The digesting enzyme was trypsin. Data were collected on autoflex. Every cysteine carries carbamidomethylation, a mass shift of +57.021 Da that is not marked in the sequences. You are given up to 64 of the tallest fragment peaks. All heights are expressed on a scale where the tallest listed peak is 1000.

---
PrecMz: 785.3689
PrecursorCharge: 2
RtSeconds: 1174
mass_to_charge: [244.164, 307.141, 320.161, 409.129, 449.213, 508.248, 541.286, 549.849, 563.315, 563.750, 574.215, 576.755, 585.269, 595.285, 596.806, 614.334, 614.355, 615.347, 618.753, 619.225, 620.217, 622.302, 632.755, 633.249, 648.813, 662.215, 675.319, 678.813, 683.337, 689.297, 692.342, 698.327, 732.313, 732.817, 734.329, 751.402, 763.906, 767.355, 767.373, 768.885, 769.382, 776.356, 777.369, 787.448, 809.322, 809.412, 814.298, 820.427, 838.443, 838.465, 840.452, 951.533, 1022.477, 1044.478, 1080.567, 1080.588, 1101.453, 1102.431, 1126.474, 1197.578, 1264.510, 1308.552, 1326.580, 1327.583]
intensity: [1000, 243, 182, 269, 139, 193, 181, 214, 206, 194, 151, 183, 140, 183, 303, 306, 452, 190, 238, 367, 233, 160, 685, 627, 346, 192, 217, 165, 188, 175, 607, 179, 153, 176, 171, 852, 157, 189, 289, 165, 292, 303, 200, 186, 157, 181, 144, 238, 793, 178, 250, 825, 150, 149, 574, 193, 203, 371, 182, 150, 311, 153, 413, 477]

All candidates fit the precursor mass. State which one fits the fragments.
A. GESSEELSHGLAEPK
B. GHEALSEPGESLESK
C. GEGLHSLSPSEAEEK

Answer: A, GESSEELSHGLAEPK.

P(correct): 0.99
Identified fragments: y2 244.164, y6 614.355, y7 751.402, y8 838.443, y9 951.533, y10 1080.567, y12^2 648.813, y13^2 692.342, b6 619.225, b7 732.313, b11^2 563.750, b13 1326.580, y8-H2O 820.427, y11-NH3^2 596.806, y13-H2O^2 683.337, b13-H2O 1308.552, p-H2O^2 776.356, b13 isotope 1327.583